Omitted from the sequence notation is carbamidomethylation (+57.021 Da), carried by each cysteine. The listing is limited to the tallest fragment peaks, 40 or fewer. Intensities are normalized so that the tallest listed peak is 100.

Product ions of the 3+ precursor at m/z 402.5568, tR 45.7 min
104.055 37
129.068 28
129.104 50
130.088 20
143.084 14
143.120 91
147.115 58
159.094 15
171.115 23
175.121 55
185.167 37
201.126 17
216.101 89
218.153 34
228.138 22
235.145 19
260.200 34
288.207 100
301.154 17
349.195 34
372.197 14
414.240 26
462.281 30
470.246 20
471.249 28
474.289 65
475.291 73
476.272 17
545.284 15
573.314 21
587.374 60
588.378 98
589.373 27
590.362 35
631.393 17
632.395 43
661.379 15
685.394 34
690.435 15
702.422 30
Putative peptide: GKDIMAQIMAK [0.99]
PTMs: none | Elemental formula: C51H92N14O15S2 | Theoretical neutral mass: 1204.6308 Da | Error: +14.7 ppm | Explained intensity: 25% | Cleavages seen: 7 of 10 | Organism: Carnobacterium maltaromaticum | Order taken from the database: G1-D3, A6-Q7
Fragment assignments: 104.06 is Imm-M | 129.10 is y1-H2O | 130.09 is y1-NH3 | 147.12 is y1 | 201.13 is y2-NH3 | 218.15 is y2 | 301.15 is b3 | 349.20 is y3 | 414.24 is b4 | 462.28 is y4 | 545.28 is b5 | 573.31 is y5-NH3 | 661.38 is y6

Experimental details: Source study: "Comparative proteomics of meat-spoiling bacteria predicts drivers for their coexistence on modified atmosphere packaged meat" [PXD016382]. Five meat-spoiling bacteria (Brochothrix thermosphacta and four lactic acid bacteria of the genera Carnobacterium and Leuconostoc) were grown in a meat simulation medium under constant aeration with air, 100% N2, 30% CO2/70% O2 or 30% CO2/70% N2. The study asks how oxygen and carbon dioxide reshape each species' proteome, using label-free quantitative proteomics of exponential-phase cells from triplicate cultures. Recorded for this sample: material: bacterial cells; medium: meat simulation medium; time: exponential growth phase. The protein sample was treated with trypsin for digestion. Spectra were acquired by HCD fragmentation; the instrument was Q Exactive HF-X.